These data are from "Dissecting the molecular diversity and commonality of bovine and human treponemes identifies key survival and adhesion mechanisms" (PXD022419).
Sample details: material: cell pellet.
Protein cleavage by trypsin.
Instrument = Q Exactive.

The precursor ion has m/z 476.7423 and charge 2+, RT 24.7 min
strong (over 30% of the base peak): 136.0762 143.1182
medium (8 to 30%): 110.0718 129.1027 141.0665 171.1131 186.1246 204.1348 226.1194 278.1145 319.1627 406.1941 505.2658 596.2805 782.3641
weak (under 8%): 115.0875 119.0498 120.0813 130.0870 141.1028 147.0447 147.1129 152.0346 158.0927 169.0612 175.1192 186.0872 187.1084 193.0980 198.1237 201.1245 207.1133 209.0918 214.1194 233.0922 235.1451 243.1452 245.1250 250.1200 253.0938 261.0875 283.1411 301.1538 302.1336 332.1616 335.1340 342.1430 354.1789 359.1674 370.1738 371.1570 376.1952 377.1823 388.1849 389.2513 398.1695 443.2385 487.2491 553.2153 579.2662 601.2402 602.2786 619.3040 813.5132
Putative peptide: AVYNVSN[Deamidated]GK
Confidence: 0.99
Next best: none
Chemical formula: C41H65N11O15 | Error: +4.1 ppm | Precursor neutral mass: 951.470 Da
Peak labels: 147.1129 y1, 204.1348 y2, 319.1627 y3, 406.1941 y4, 505.2658 y5, 619.3040 y6, 782.3641 y7, 171.1131 b2, 129.1027 y1-H2O, 130.0870 y1-NH3, 186.1246 y2-H2O, 187.1084 y2-NH3, 302.1336 y3-NH3, 388.1849 y4-H2O, 487.2491 y5-H2O, 602.2786 y6-NH3, 301.1538 y6-H2O^2, 143.1182 a2, 214.1194 NV internal, 250.1200 YN-CO internal, 278.1145 YN internal, 377.1823 VYN internal, 136.0762 immonium Y